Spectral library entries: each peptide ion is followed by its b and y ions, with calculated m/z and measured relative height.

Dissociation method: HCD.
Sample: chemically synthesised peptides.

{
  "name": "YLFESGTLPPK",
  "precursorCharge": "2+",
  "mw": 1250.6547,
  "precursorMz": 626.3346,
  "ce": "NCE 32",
  "peaks": [[1088.599, 5, "y10"], [975.515, 55, "y9"], [828.446, 20, "y8"], [699.404, 25, "y7"], [612.372, 7, "y6"], [488.261, 3, "y9^2"], [454.302, 4, "y4"], [424.223, 3, "b3"], [341.218, 100, "y3"], [277.155, 31, "b2"], [244.166, 12, "y2"], [147.113, 4, "y1"]]
}

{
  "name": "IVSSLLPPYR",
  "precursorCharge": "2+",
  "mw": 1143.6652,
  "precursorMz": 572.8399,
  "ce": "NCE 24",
  "peaks": [[1031.588, 3, "y9"], [932.520, 75, "y8"], [845.488, 9, "y7"], [758.456, 8, "y6"], [645.372, 35, "y5"], [613.392, 12, "b6"], [532.288, 100, "y4"], [500.308, 18, "b5"], [435.235, 2, "y3"], [387.224, 5, "b4"], [300.192, 5, "b3"], [213.160, 29, "b2"]]
}

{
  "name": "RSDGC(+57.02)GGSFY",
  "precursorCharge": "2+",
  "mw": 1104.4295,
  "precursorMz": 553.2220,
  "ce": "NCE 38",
  "peaks": [[924.363, 19, "b9"], [777.294, 87, "b8"], [747.277, 7, "y7"], [690.262, 43, "b7"], [633.241, 20, "b6"], [576.219, 26, "b5"], [416.189, 11, "b4"], [389.151, 4, "b8^2"], [359.167, 42, "b3"], [345.635, 2, "b7^2"], [329.150, 28, "y2"], [317.124, 5, "b6^2"], [288.613, 3, "b5^2"], [244.140, 4, "b2"], [182.081, 100, "y1"]]
}

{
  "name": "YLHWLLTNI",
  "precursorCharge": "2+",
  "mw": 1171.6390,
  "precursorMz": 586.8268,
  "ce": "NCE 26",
  "peaks": [[1041.552, 42, "b8"], [927.509, 65, "b7"], [826.461, 100, "b6"], [713.377, 82, "b5"], [600.293, 33, "b4"], [414.214, 28, "b3"], [413.734, 10, "b6^2"], [347.193, 26, "y3"], [246.145, 75, "y2"], [132.102, 36, "y1"]]
}

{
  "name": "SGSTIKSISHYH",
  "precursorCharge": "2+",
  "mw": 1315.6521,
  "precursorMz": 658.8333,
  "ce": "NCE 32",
  "peaks": [[1161.590, 25, "b11"], [998.527, 18, "b10"], [984.526, 12, "y8"], [871.442, 31, "y7"], [861.468, 8, "b9"], [743.347, 29, "y6"], [586.807, 4, "y10^2"], [543.231, 6, "y4"], [499.767, 7, "b10^2"], [456.199, 10, "y3"], [436.225, 7, "y7^2"], [333.140, 9, "b4"], [319.140, 29, "y2"], [232.093, 5, "b3"], [156.077, 100, "y1"], [145.061, 4, "b2"]]
}

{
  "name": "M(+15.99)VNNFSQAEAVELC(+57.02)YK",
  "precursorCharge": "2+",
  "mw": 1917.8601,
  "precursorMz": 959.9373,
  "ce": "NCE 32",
  "peaks": [[1672.764, 12, "y14"], [1558.721, 15, "y13"], [1444.678, 29, "y12"], [1297.609, 88, "y11"], [1210.577, 25, "y10"], [1108.473, 6, "b10"], [1082.519, 65, "y9"], [1037.436, 3, "b9"], [1011.482, 53, "y8"], [908.393, 6, "b8"], [882.439, 53, "y7"], [837.356, 4, "b7"], [811.402, 42, "y6"], [712.333, 88, "y5"], [709.297, 4, "b6"], [622.265, 44, "b5"], [583.291, 79, "y4"], [475.197, 25, "b4"], [470.207, 100, "y3"], [361.154, 33, "b3"], [310.176, 38, "y2"], [247.111, 72, "b2"], [147.113, 18, "y1"]]
}

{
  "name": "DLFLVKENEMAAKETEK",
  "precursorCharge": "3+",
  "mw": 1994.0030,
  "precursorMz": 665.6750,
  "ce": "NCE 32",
  "peaks": [[1407.678, 7, "y12"], [1361.677, 5, "b12"], [1279.583, 20, "y11"], [1150.541, 16, "y10"], [1088.562, 24, "b9"], [1036.498, 7, "y9"], [959.520, 5, "b8"], [907.455, 25, "y8"], [883.953, 81, "y15^2"], [860.435, 14, "b15^2"], [845.477, 7, "b7"], [810.419, 72, "y14^2"], [776.415, 61, "y7"], [753.877, 77, "y13^2"], [705.378, 58, "y6"], [704.343, 97, "y12^2"], [640.295, 20, "y11^2"], [634.341, 27, "y5"], [588.339, 13, "b5"], [544.785, 4, "b9^2"], [506.246, 24, "y4"], [489.271, 27, "b4"], [454.231, 25, "y8^2"], [388.711, 11, "y7^2"], [377.203, 34, "y3"], [376.187, 78, "b3"], [353.193, 9, "y6^2"], [276.155, 8, "y2"], [229.118, 100, "b2"], [147.113, 39, "y1"]]
}

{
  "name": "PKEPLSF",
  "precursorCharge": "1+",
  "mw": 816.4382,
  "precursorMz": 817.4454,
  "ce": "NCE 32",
  "peaks": [[720.393, 8, "y6"], [652.366, 17, "b6"], [592.298, 14, "y5"], [565.334, 16, "b5"], [463.255, 100, "y4"], [452.250, 3, "b4"], [366.202, 11, "y3"], [355.198, 64, "b3"], [253.118, 30, "y2"], [226.155, 32, "b2"], [166.086, 3, "y1"]]
}

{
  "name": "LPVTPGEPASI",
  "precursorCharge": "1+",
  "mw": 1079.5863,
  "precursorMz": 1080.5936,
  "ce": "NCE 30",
  "peaks": [[967.509, 4, "y10"], [949.499, 5, "b10"], [771.388, 31, "y8"], [694.377, 32, "b7"], [670.341, 100, "y7"], [411.260, 25, "b4"], [387.224, 72, "y4"], [310.213, 6, "b3"], [219.134, 5, "y2"], [211.144, 5, "b2"]]
}

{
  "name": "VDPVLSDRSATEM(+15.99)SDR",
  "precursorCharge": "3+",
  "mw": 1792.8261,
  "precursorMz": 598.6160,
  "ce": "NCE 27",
  "peaks": [[847.886, 11, "y15^2"], [790.373, 83, "y14^2"], [741.846, 28, "y13^2"], [692.312, 100, "y12^2"], [635.770, 35, "y11^2"], [592.254, 6, "y10^2"], [534.741, 4, "y9^2"], [524.308, 2, "b5"], [312.155, 6, "b3"], [215.103, 15, "b2"], [175.119, 4, "y1"]]
}

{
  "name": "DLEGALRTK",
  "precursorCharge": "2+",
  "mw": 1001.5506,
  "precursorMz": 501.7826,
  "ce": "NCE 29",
  "peaks": [[856.452, 2, "b8"], [774.447, 81, "y7"], [755.405, 4, "b7"], [645.404, 100, "y6"], [588.383, 13, "y5"], [517.346, 17, "y4"], [486.219, 3, "b5"], [444.269, 19, "y8^2"], [415.182, 4, "b4"], [404.262, 8, "y3"], [387.727, 33, "y7^2"], [358.161, 9, "b3"], [323.206, 4, "y6^2"], [248.160, 4, "y2"], [229.118, 55, "b2"], [147.113, 3, "y1"]]
}

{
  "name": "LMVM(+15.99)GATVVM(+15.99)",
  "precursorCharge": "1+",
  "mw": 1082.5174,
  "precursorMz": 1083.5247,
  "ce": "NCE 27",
  "peaks": [[918.479, 63, "b9"], [839.400, 15, "y8"], [819.410, 100, "b8"], [740.332, 20, "y7"], [720.342, 69, "b7"], [619.294, 68, "b6"], [593.296, 28, "y6"], [491.236, 29, "b4"], [465.238, 28, "y4"], [344.200, 23, "b3"], [265.122, 65, "y2"], [245.132, 17, "b2"], [166.053, 37, "y1"]]
}

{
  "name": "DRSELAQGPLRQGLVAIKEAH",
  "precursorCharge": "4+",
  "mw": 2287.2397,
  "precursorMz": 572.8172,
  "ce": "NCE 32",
  "peaks": [[903.005, 10, "b17^2"], [857.411, 5, "b8"], [846.463, 28, "b16^2"], [844.484, 5, "y16^2"], [810.944, 31, "b15^2"], [808.965, 10, "y15^2"], [767.441, 8, "y7"], [761.410, 67, "b14^2"], [744.936, 38, "y14^2"], [716.425, 18, "y13^2"], [711.731, 8, "b20^3"], [704.868, 49, "b13^2"], [688.052, 5, "b19^3"], [672.331, 33, "b6"], [668.373, 33, "y6"], [667.899, 3, "y12^2"], [601.294, 26, "b5"], [597.336, 18, "y5"], [539.646, 5, "y15^3"], [534.278, 5, "b10^2"], [496.960, 18, "y14^3"], [488.210, 18, "b4"], [484.251, 31, "y4"], [477.953, 5, "y13^3"], [470.248, 8, "b13^3"], [429.209, 5, "b8^2"], [400.698, 5, "b7^2"], [384.224, 13, "y7^2"], [356.156, 13, "y3"], [336.669, 10, "b6^2"], [334.690, 15, "y6^2"], [301.151, 5, "b5^2"], [299.171, 13, "y5^2"], [227.114, 13, "y2"], [156.077, 100, "y1"]]
}

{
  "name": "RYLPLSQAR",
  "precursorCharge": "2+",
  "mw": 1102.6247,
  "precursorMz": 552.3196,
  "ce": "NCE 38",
  "peaks": [[947.531, 65, "y8"], [929.520, 15, "b8"], [858.483, 23, "b7"], [784.468, 44, "y7"], [730.425, 26, "b6"], [671.383, 100, "y6"], [643.393, 36, "b5"], [574.331, 9, "y5"], [530.309, 4, "b4"], [461.247, 13, "y4"], [433.256, 47, "b3"], [392.737, 2, "y7^2"], [374.215, 9, "y3"], [365.716, 4, "b6^2"], [336.195, 10, "y6^2"], [322.200, 3, "b5^2"], [320.172, 10, "b2"], [265.658, 11, "b4^2"], [246.156, 6, "y2"], [175.119, 82, "y1"]]
}